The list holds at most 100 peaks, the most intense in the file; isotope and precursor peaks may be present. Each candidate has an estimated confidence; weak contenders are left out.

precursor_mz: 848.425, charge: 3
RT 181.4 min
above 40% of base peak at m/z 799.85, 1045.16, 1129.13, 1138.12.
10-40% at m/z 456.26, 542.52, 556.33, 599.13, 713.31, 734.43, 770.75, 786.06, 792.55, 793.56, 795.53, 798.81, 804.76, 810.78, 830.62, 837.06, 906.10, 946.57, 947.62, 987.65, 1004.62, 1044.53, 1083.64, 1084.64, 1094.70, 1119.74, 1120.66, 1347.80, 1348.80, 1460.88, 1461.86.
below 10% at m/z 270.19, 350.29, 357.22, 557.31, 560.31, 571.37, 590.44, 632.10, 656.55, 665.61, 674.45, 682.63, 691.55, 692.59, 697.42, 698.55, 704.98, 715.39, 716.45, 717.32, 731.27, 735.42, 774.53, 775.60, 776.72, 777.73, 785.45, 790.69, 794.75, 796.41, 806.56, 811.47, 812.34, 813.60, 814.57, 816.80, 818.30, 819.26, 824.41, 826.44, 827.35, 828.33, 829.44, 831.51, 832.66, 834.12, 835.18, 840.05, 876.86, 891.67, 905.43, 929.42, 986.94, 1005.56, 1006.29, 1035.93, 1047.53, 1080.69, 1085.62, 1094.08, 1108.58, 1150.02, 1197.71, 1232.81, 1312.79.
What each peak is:
270.19 → y2
357.22 → y3
456.26 → y4
542.52 → y9^2
571.37 → y5
590.44 → b3
599.13 → y10^2
656.55 → y11^2
691.55 → b4
692.59 → b4 isotope
713.31 → y12^2
734.43 → y6
735.42 → y6 isotope
770.75 → y13^2
774.53 → b5-18
792.55 → b5
793.56 → b5 isotope
799.85 → b12^2
804.76 → b19^3
876.86 → y15^2
905.43 → b14^2
946.57 → y8
1004.62 → b7
1005.56 → b7 isotope
1044.53 → b16^2
1083.64 → y9
1119.74 → b8
1120.66 → b8 isotope
1232.81 → b9
1347.80 → b10
1460.88 → b11
ID: (+229.16)-VFNTTPDDLDLHVIYDVSHN
ID confidence: 0.99
Mods: a TMT 6/10/11-plex tag on the N-terminus; Bond coverage: 15 of 19; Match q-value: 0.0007; Specificity: one end was not made by the enzyme; Residues whose order the peaks leave open: V1-N3, P6-D7, V13-I14

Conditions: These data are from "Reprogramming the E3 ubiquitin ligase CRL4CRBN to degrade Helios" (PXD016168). Source species: Homo sapiens. The peptides result from digestion with trypsin. Instrument: Orbitrap Fusion Lumos, CID. Low-resolution MS/MS; allow 0.5 m/z on fragment masses.